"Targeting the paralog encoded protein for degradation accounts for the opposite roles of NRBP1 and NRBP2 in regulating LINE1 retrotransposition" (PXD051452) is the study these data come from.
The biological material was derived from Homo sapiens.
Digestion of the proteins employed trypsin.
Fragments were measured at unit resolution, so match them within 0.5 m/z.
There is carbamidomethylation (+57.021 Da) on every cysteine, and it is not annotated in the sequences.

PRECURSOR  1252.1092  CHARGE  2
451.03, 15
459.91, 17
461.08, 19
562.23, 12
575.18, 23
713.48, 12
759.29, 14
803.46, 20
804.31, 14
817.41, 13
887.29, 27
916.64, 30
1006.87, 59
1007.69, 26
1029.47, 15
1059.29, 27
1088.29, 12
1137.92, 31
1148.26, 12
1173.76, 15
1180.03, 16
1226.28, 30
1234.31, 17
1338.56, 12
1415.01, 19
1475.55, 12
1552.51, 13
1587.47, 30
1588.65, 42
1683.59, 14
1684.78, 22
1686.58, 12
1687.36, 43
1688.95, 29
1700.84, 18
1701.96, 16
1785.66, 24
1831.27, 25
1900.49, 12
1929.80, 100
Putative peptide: none found
Precursor neutral mass: 2502.204 Da